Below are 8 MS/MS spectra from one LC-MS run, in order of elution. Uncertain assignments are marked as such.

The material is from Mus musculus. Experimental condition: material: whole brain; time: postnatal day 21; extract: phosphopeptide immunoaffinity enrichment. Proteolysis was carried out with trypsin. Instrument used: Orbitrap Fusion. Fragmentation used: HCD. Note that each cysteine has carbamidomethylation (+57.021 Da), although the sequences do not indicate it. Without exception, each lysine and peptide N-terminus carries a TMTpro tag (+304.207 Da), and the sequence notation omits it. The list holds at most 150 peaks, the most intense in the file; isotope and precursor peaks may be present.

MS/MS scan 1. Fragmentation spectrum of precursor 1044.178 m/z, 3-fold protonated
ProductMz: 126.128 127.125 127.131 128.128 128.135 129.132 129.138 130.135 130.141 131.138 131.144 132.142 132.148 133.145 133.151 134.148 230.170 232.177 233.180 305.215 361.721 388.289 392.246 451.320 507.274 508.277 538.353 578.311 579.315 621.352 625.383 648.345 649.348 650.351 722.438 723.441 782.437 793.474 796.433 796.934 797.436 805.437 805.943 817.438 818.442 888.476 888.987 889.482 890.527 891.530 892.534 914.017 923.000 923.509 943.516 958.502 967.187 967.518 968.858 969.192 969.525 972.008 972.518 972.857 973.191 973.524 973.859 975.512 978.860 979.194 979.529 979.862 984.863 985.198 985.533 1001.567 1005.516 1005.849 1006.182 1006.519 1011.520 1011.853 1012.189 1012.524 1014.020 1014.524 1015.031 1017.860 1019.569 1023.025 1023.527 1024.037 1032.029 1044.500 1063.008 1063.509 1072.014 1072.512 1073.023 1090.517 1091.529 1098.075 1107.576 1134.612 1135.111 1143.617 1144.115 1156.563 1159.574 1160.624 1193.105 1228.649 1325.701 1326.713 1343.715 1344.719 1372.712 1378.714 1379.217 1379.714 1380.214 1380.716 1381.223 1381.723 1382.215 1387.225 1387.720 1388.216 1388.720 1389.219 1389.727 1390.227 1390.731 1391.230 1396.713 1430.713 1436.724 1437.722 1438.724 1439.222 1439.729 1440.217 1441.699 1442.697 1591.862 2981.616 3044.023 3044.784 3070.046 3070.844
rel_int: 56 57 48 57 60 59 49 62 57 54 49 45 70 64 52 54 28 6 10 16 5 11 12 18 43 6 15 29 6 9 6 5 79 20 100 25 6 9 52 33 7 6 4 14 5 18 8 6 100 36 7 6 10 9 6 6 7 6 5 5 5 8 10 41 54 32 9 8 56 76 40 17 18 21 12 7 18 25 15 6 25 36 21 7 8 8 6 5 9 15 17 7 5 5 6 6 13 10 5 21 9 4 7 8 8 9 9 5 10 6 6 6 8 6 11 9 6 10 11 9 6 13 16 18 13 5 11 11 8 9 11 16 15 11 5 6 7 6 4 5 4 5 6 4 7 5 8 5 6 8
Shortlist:
#1 SDAAPAASDS[+79.9663]KPSS[+79.9663]AEPAPSSK | 0.55
#2 SDAAPAASDS[+79.9663]KPS[+79.9663]SAEPAPSSK | 0.40
The peaks do not settle the modification site.
Neutral mass: 3129.512 Da
Assignments under the best match:
126.128	reporter ion
127.125	reporter ion
127.131	reporter ion
128.128	reporter ion
128.135	reporter ion
129.132	reporter ion
129.138	reporter ion
130.135	reporter ion
130.141	reporter ion
131.138	reporter ion
131.144	reporter ion
132.142	reporter ion
132.148	reporter ion
133.145	reporter ion
133.151	reporter ion
134.148	reporter ion
305.215	cleaved tag
361.721	y4++
392.246	b1
451.320	y1
507.274	b2
508.277	b2 isotope
538.353	y2
578.311	b3
579.315	b3 isotope
621.352	a4
625.383	y3
649.348	b4
650.351	b4 isotope
722.438	y4
723.441	y4 isotope
793.474	y5
796.433	b11-H3PO4++
796.934	b11-H3PO4++ isotope
797.436	b11-H3PO4++ 2nd isotope
817.438	b6
818.442	b6 isotope
888.476	b7
889.482	b7 isotope
890.527	y6
891.530	y6 isotope
892.534	y6 2nd isotope
972.008	y13-H3PO4++
972.518	y13-H3PO4++ isotope
975.512	b8
1001.567	y7-H2O
1011.520	parent-H3PO4+++
1011.853	parent-H3PO4+++ isotope
1012.189	parent-H3PO4+++ 2nd isotope
1012.524	parent-H3PO4+++ 3rd isotope
1019.569	y7
1072.014	b16-H3PO4++
1072.512	b16-H3PO4++ isotope
1073.023	b16-H3PO4++ 2nd isotope
1343.715	y11-H3PO4
1344.719	y11-H3PO4 isotope
1441.699	y11
1442.697	y11 isotope
1591.862	b11-H3PO4

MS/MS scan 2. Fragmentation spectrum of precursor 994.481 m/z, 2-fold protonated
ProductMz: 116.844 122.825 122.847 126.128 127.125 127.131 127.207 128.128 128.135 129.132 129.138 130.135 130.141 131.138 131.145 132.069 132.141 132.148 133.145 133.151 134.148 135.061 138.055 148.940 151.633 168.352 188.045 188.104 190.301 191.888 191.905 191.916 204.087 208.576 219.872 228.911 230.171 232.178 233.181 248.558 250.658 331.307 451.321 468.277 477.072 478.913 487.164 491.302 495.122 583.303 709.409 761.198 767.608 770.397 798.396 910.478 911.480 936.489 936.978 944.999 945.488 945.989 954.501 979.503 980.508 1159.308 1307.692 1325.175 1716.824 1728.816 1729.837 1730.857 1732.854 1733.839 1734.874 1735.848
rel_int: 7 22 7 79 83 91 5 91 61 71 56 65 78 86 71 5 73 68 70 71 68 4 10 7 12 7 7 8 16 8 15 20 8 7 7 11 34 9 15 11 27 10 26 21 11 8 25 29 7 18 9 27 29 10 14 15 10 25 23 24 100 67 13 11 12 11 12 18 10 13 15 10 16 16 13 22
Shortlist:
#1 YDSQLS[+79.9663]SNEEK | 0.98
Matched intensity: 69%
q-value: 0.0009
Neutral mass: 1986.947 Da
Assignments:
126.128	reporter ion
127.125	reporter ion
127.131	reporter ion
128.128	reporter ion
128.135	reporter ion
129.132	reporter ion
129.138	reporter ion
130.135	reporter ion
130.141	reporter ion
131.138	reporter ion
131.145	reporter ion
132.141	reporter ion
132.148	reporter ion
133.145	reporter ion
133.151	reporter ion
134.148	reporter ion
451.321	y1
468.277	b1
583.303	b2
709.409	y3
770.397	a4
798.396	b4
910.478	y5
911.480	y5 isotope
945.488	parent-H3PO4++
945.989	parent-H3PO4++ isotope
979.503	y6-H3PO4
980.508	b6-H3PO4
1307.692	y9-H3PO4

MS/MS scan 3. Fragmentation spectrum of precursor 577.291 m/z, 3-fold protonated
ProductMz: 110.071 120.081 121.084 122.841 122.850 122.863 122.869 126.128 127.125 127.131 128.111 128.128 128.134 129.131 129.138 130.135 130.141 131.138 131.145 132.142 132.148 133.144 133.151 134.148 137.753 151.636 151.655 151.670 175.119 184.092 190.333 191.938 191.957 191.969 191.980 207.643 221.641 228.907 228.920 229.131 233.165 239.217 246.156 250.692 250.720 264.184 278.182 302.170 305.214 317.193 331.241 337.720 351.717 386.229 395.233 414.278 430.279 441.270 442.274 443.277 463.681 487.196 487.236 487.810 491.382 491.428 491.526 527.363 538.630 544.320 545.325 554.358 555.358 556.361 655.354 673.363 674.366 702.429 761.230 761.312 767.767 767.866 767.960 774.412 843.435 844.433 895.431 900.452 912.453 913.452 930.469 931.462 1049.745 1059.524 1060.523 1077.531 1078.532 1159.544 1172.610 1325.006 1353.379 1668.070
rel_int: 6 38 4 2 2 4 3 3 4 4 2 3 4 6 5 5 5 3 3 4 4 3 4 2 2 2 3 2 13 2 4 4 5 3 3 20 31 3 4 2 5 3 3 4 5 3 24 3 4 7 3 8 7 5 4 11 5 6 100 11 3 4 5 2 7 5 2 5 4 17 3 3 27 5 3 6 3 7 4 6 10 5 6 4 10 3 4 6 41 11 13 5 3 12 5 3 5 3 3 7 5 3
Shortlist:
#1 HLFSS[+79.9663]TENLAAR | 0.75
#2 HLFS[+79.9663]STENLAAR | 0.20
The peaks do not settle the modification site.
Neutral mass: 1728.851 Da
Assignments under the best match:
110.071	imm(H)
120.081	imm(F)
121.084	imm(F) isotope
126.128	reporter ion
127.125	reporter ion
127.131	reporter ion
128.128	reporter ion
128.134	reporter ion
129.131	reporter ion
129.138	reporter ion
130.135	reporter ion
130.141	reporter ion
131.138	reporter ion
131.145	reporter ion
132.142	reporter ion
132.148	reporter ion
133.144	reporter ion
133.151	reporter ion
134.148	reporter ion
175.119	y1
221.641	b1++
229.131	y2-NH3
246.156	y2
278.182	b2++
305.214	cleaved tag
317.193	y3
351.717	b3++
386.229	b4-H2O++
395.233	b4++
414.278	a1
430.279	y4
442.274	b1
443.277	b1 isotope
527.363	a2
544.320	y5
545.325	y5 isotope
555.358	b2
556.361	b2 isotope
655.354	y6-H2O
673.363	y6
674.366	y6 isotope
702.429	b3
774.412	y7
843.435	y8-H3PO4
844.433	y8-H3PO4 isotope
930.469	y9-H3PO4
1077.531	y10-H3PO4

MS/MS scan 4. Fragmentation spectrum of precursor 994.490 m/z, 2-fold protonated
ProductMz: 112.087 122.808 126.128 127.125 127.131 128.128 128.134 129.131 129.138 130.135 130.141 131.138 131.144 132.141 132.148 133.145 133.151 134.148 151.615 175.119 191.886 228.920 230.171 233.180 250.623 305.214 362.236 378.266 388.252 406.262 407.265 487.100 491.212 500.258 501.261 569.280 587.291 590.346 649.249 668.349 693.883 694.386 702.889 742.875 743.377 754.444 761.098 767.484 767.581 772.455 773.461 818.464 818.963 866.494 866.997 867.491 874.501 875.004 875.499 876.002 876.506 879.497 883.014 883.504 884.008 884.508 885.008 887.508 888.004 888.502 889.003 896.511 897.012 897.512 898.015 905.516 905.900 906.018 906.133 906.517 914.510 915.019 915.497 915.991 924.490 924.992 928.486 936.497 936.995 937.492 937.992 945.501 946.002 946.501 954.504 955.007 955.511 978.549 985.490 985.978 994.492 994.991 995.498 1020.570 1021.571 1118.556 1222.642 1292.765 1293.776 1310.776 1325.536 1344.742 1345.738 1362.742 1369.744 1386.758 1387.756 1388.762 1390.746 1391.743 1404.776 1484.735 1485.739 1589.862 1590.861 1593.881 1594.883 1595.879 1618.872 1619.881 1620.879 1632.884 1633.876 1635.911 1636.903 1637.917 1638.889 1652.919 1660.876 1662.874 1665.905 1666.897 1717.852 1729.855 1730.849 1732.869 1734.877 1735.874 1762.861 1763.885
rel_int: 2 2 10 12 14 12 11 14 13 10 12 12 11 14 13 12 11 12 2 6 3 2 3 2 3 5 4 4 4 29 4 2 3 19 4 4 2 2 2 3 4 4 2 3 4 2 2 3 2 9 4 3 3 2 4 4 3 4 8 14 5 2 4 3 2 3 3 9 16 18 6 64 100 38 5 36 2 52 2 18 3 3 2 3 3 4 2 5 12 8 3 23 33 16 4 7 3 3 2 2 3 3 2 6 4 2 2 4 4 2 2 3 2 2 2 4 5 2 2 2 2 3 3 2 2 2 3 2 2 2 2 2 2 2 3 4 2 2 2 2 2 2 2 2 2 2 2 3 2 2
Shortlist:
#1 TPSIS[+79.9663]PVRVS[+79.9663]PNNR | 0.95
Matched intensity: 39%
Neutral mass: 1986.965 Da
Assignments:
112.087	imm(R-NH3)
126.128	reporter ion
127.125	reporter ion
127.131	reporter ion
128.128	reporter ion
128.134	reporter ion
129.131	reporter ion
129.138	reporter ion
130.135	reporter ion
130.141	reporter ion
131.138	reporter ion
131.144	reporter ion
132.141	reporter ion
132.148	reporter ion
133.145	reporter ion
133.151	reporter ion
134.148	reporter ion
175.119	y1
305.214	cleaved tag
378.266	a1
406.262	b1
407.265	b1 isotope
500.258	y4
501.261	y4 isotope
569.280	y5-H3PO4
590.346	b3
649.249	y5-H2O
668.349	y6-H3PO4
742.875	y13-H3PO4++
743.377	y13-H3PO4++ isotope
772.455	b5-H3PO4
773.461	b5-H3PO4 isotope
945.501	parent-H3PO4++
946.002	parent-H3PO4++ isotope
946.501	parent-H3PO4++ 2nd isotope
985.490	parent-H2O++
985.978	parent-NH3++
994.492	parent++
994.991	parent++ isotope
995.498	parent++ 2nd isotope
1020.570	y9-H3PO4
1021.571	y9-H3PO4 isotope
1118.556	y9
1222.642	b8
1390.746	b10-H3PO4
1391.743	b10-H3PO4 isotope
1484.735	y13-H3PO4
1485.739	y13-H3PO4 isotope

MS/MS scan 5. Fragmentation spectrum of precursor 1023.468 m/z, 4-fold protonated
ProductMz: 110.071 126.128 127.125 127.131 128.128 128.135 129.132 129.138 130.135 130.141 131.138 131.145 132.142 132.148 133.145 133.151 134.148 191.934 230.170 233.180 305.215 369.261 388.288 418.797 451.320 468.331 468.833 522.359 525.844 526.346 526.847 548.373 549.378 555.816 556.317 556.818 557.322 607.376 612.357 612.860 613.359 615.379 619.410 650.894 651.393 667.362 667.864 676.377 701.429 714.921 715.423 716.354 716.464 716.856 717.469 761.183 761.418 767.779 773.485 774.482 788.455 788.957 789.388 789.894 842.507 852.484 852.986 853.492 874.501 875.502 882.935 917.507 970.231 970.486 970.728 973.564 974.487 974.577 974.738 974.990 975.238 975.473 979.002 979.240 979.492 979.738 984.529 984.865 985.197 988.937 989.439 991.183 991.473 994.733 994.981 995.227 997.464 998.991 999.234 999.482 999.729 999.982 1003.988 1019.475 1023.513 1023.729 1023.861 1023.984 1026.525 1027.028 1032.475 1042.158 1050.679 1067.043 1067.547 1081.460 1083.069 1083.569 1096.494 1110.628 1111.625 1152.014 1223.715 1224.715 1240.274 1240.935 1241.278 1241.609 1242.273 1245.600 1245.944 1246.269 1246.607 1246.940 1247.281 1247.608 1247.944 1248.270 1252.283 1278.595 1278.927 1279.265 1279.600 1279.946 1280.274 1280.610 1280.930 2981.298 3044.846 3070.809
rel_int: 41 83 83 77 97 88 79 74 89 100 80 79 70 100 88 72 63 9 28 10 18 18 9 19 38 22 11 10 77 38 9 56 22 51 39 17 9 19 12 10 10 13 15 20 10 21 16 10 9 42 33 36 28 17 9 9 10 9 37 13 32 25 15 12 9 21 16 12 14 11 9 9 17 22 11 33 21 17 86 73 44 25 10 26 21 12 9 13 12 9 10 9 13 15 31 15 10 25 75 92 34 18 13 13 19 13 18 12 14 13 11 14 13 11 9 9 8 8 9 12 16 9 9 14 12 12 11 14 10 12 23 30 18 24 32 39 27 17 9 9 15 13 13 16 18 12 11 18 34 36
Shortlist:
#1 KVVDYSQFQES[+79.9663]DDADEDYGRDS[+79.9663]GPPAK | 0.90
Matched intensity: 57%
Neutral mass: 4089.843 Da
Assignments:
126.128	reporter ion
127.125	reporter ion
127.131	reporter ion
128.128	reporter ion
128.135	reporter ion
129.132	reporter ion
129.138	reporter ion
130.135	reporter ion
130.141	reporter ion
131.138	reporter ion
131.145	reporter ion
132.142	reporter ion
132.148	reporter ion
133.145	reporter ion
133.151	reporter ion
134.148	reporter ion
305.215	cleaved tag
369.261	b1++
418.797	b2++
451.320	y1
468.331	b3++
468.833	b3++ isotope
522.359	y2
525.844	b4++
526.346	b4++ isotope
526.847	b4++ 2nd isotope
607.376	b5++
619.410	y3
650.894	b6++
651.393	b6++ isotope
667.362	y10-H3PO4++
667.864	y10-H3PO4++ isotope
714.921	b7++
715.423	b7++ isotope
716.354	y10++
716.464	y4
716.856	y10++ isotope
717.469	y4 isotope
773.485	y5
774.482	y5 isotope
788.455	b8++
788.957	b8++ isotope
842.507	y6-H3PO4
852.484	b9++
852.986	b9++ isotope
853.492	b9++ 2nd isotope
988.937	y15++
989.439	y15++ isotope
997.464	y16-H3PO4++
998.991	parent-H3PO4++++
999.234	parent-H3PO4++++ isotope
999.482	parent-H3PO4++++ 2nd isotope
999.729	parent-H3PO4++++ 3rd isotope
1050.679	b4

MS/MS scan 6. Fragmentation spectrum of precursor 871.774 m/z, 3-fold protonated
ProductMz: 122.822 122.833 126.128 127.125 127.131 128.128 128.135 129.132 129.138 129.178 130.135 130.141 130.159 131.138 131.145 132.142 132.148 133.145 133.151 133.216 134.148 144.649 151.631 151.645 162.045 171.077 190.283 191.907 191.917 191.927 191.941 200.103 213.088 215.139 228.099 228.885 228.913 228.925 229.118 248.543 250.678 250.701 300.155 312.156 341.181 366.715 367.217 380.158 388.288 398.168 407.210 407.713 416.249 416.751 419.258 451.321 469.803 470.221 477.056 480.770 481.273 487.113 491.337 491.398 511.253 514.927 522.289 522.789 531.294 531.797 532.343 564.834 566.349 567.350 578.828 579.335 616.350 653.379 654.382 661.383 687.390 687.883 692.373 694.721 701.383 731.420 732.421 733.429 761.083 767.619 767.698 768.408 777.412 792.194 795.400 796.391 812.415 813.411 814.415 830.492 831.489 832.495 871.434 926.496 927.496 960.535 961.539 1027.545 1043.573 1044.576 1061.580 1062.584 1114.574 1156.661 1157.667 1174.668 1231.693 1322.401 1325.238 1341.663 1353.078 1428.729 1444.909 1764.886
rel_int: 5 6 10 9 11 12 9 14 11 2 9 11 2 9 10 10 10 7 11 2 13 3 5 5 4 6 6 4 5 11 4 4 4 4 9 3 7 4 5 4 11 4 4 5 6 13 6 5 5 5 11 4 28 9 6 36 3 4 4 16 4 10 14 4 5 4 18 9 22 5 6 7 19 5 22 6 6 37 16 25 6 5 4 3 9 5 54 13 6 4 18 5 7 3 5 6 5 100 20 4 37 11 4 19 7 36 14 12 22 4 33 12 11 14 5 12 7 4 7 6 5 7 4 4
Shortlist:
#1 NLEAVETLGS[+79.9663]TSTICSDK | 0.70
#2 NLEAVETLGST[+79.9663]STICSDK | 0.30
The peaks do not settle the modification site.
Neutral mass: 2612.300 Da
Assignments under the best match:
126.128	reporter ion
127.125	reporter ion
127.131	reporter ion
128.128	reporter ion
128.135	reporter ion
129.132	reporter ion
129.138	reporter ion
130.135	reporter ion
130.141	reporter ion
131.138	reporter ion
131.145	reporter ion
132.142	reporter ion
132.148	reporter ion
133.145	reporter ion
133.151	reporter ion
134.148	reporter ion
215.139	int. TL
229.118	int. VE
300.155	int. EAV
407.210	y4++
407.713	y4++ isotope
419.258	b1
451.321	y1
532.343	b2
566.349	y2
567.350	y2 isotope
653.379	y3
654.382	y3 isotope
661.383	b3
732.421	b4
733.429	b4 isotope
795.400	y4-H2O
796.391	y4-NH3
813.411	y4
814.415	y4 isotope
831.489	b5
832.495	b5 isotope
926.496	y5
927.496	y5 isotope
960.535	b6
961.539	b6 isotope
1027.545	y6
1043.573	b7-H2O
1044.576	b7-H2O isotope
1061.580	b7
1062.584	b7 isotope
1114.574	y7
1156.661	b8-H2O
1157.667	b8-H2O isotope
1174.668	b8
1231.693	b9
1341.663	y10-H3PO4

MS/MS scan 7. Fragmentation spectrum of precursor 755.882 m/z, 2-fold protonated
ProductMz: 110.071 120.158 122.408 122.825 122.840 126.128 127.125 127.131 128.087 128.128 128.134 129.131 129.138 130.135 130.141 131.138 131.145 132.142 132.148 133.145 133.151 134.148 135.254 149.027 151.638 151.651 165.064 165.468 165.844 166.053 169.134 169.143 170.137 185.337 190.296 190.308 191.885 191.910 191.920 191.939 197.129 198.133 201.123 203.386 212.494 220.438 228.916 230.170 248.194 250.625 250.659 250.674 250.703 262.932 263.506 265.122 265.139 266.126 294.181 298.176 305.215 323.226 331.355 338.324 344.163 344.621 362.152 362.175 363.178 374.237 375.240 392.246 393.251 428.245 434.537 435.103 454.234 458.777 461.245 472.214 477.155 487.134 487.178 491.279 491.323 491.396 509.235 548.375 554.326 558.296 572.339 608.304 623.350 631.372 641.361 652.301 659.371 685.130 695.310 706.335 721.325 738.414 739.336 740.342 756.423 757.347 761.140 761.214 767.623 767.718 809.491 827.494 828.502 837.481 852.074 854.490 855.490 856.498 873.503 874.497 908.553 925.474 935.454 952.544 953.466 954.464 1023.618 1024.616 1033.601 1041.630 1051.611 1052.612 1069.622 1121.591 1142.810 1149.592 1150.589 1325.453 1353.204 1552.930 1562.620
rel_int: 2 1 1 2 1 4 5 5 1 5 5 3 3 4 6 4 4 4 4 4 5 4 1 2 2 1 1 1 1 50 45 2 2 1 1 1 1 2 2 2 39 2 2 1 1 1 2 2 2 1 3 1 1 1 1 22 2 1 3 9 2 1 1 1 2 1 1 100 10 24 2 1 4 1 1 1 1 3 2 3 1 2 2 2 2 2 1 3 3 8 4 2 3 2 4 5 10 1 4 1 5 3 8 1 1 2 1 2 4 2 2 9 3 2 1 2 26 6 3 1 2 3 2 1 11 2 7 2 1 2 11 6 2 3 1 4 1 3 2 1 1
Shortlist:
#1 S[+79.9663]PTSPVPVPVM[+15.9949] | 0.90
#2 SPTS[+79.9663]PVPVPVM[+15.9949] | 0.05
The peaks do not settle the modification site.
Matched intensity: 71%
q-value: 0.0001
Neutral mass: 1509.749 Da
Assignments under the best match:
126.128	reporter ion
127.125	reporter ion
127.131	reporter ion
128.128	reporter ion
128.134	reporter ion
129.131	reporter ion
129.138	reporter ion
130.135	reporter ion
130.141	reporter ion
131.138	reporter ion
131.145	reporter ion
132.142	reporter ion
132.148	reporter ion
133.145	reporter ion
133.151	reporter ion
134.148	reporter ion
166.053	y1
169.134	int. PV-CO
170.137	int. PV-CO isotope
197.129	int. PV
198.133	int. PV isotope
201.123	y2-CH4SO
265.122	y2
266.126	y2 isotope
294.181	int. PVP
298.176	y3-CH4SO
305.215	cleaved tag
344.163	y3-H2O
362.175	y3
363.178	y3 isotope
393.251	int. PVPV
461.245	y4
472.214	b1
558.296	y5
572.339	b3-H3PO4
652.301	b3-H2O
659.371	b4-H3PO4
739.336	b4-H2O
740.342	b4-H2O isotope
855.490	b6-H3PO4
856.498	b6-H3PO4 isotope
925.474	a6
935.454	b6-H2O
952.544	b7-H3PO4
953.466	b6
954.464	b6 isotope
1051.611	b8-H3PO4
1052.612	b8-H3PO4 isotope
1121.591	a8
1149.592	b8
1150.589	b8 isotope

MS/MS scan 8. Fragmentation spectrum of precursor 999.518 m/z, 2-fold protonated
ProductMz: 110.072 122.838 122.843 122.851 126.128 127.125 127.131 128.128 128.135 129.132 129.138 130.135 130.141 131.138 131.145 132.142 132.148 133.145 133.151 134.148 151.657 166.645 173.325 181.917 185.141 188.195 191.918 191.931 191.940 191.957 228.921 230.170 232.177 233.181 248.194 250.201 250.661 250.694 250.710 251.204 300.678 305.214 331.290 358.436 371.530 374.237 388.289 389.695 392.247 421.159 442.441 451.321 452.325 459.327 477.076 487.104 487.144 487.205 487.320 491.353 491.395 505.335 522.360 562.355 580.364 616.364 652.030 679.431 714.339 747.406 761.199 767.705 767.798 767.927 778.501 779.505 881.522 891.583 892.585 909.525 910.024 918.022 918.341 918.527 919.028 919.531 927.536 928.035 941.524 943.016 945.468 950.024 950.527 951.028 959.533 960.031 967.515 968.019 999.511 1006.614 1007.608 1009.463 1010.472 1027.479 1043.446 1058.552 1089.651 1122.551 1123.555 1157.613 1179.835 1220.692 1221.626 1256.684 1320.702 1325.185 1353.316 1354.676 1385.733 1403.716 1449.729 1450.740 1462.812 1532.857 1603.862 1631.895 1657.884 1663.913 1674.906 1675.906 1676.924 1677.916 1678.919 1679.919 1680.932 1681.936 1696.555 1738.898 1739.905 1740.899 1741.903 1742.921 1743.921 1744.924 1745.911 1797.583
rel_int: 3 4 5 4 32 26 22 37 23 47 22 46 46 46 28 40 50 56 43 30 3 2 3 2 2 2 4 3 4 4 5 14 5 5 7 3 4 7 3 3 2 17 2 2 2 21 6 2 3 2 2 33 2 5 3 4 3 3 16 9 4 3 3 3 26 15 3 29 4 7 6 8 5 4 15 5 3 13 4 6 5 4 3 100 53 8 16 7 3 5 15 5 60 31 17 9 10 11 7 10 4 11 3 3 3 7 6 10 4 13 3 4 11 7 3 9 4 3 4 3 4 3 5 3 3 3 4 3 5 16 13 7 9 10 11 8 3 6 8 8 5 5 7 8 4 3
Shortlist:
#1 S[+79.9663]IEMM[+15.9949]DIVVEK | 0.95
Matched intensity: 59%
Neutral mass: 1997.021 Da
Assignments:
126.128	reporter ion
127.125	reporter ion
127.131	reporter ion
128.128	reporter ion
128.135	reporter ion
129.132	reporter ion
129.138	reporter ion
130.135	reporter ion
130.141	reporter ion
131.138	reporter ion
131.145	reporter ion
132.142	reporter ion
132.148	reporter ion
133.145	reporter ion
133.151	reporter ion
134.148	reporter ion
305.214	cleaved tag
451.321	y1
452.325	y1 isotope
487.320	b2-H3PO4
562.355	y2-H2O
580.364	y2
616.364	b3-H3PO4
679.431	y3
714.339	b3
747.406	b4-H3PO4
778.501	y4
779.505	y4 isotope
891.583	y5
892.585	y5 isotope
950.527	parent-H3PO4++
951.028	parent-H3PO4++ isotope
967.515	parent-CH4SO++
968.019	parent-CH4SO++ isotope
999.511	parent++
1006.614	y6
1007.608	y6 isotope
1009.463	b6-H3PO4
1010.472	b6-H3PO4 isotope
1043.446	b6-CH4SO
1089.651	y7-CH4SO
1122.551	b7-H3PO4
1123.555	b7-H3PO4 isotope
1220.692	y8-CH4SO
1221.626	b8-H3PO4
1354.676	b9-CH4SO
1449.729	b10-H3PO4
1450.740	b10-H3PO4 isotope
1462.812	y10-CH4SO